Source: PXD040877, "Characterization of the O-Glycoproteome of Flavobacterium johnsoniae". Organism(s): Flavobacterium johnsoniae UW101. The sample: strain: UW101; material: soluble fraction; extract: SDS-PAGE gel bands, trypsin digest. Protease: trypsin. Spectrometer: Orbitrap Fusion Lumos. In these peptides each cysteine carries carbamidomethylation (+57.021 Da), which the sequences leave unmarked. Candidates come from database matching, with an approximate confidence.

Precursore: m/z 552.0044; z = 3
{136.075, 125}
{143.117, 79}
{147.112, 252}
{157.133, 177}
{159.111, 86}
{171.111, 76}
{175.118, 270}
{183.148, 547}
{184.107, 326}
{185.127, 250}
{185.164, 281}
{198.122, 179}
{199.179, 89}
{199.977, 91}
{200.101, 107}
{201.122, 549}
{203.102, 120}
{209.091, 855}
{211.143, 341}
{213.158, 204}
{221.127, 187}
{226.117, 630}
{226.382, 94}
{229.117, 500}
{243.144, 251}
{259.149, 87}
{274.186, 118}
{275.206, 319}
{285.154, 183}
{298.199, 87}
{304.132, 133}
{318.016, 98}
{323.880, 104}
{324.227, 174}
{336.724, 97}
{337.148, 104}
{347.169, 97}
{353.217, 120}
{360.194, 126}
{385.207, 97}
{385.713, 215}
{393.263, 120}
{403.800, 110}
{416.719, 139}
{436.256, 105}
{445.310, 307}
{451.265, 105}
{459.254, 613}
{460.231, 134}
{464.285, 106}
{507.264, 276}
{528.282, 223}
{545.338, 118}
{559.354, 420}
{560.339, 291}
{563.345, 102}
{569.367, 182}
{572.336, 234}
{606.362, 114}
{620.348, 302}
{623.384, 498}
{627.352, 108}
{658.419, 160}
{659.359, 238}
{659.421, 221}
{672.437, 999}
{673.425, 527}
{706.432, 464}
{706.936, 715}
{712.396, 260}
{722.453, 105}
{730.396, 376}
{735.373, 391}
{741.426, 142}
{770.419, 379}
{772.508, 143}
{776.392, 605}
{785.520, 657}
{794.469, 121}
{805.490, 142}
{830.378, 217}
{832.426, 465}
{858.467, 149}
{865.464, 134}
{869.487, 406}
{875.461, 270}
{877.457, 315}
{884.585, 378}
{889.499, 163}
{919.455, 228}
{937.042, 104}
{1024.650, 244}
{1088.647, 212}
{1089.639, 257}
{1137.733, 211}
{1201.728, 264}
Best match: NKPILGM(+15.99)VIINGLKK - 0.99
Calculated mass: 1653.0011 Da | Precursor error: -5.9 ppm | Intensity explained: 39% | Cleavages seen: 11 of 14 | Precursor neutral mass: 1652.991 Da
Fragment matches:
y1: 147.112
b2-NH3: 226.117
b2: 243.144
y2: 275.206
internal ING: 285.154
internal GM(+15.99)V: 304.132
internal PIL: 324.227
y6++: 336.724
internal M(+15.99)VI: 360.194
b7++: 385.713
y7++: 393.263
b4-NH3: 436.256
y4: 445.310
internal PILGM(+15.99): 528.282
y5: 559.354
b6-NH3: 606.362
b6: 623.384
internal PILGM(+15.99)V: 627.352
y6: 672.437
y13++: 706.432
y13++ isotope: 706.936
b7: 770.419
y7: 785.520
b8-CH4SO: 805.490
b8: 869.487
y8: 884.585
y10-CH4SO: 1024.650
y10: 1088.647
y11-CH4SO: 1137.733
y11: 1201.728
Probably mixed in: LASPDIFANR (2+, m/z 552.29): y1 175.118, b2 185.127, y4 507.264, y5 620.348, y6 735.373, y7 832.426, y8 919.455